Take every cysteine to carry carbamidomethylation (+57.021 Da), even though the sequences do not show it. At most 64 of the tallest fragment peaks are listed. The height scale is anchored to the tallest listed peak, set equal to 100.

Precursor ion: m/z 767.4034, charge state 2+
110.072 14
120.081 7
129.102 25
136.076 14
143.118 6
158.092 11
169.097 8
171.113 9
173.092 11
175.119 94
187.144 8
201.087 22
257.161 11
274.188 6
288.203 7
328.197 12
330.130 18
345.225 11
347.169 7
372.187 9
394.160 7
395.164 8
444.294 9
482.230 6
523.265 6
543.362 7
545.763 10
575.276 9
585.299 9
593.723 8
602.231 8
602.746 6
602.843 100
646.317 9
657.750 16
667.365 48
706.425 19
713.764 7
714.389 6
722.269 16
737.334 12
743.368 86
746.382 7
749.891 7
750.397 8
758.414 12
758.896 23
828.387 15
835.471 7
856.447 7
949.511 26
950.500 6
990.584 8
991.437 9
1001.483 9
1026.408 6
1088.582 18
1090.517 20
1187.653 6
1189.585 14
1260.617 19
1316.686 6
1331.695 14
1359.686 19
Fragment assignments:
136.076 Imm-Y
143.118 internal VA-CO
158.092 y1-NH3
171.113 internal VA
173.092 a2
175.119 y1
201.087 b2
257.161 y2-NH3
274.188 y2
328.197 y3-NH3
330.130 b3
345.225 y3
444.294 y4
543.362 y5
545.763 b9^2
585.299 b5
602.843 y10^2
667.365 y11^2
706.425 y6
758.896 precursor-NH3^2
828.387 b7
835.471 y7
949.511 y8
1088.582 y9-NH3
1090.517 b9
1187.653 y10-NH3
1189.585 b10
1260.617 b11
1316.686 y11-NH3
1331.695 a12
1359.686 b12
Top candidate: AEEVRNEYVVAVR
Certainty: 99%
Mass error: -1.6 ppm
Intensity explained: 62%
Order not fixed by the main ion series: A1-E2, V4-R5

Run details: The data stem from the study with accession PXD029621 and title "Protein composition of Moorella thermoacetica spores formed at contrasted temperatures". The sample material stems from Moorella thermoacetica ATCC 39073. Recorded for this sample: strain: ATCC 39073; material: spores; treatment: sporulation at 55 °C; medium: meat liver agar; extract: total spore protein extract. The protein sample was treated with trypsin for digestion. MS2 spectra: HCD, acquired on Exactive Plus.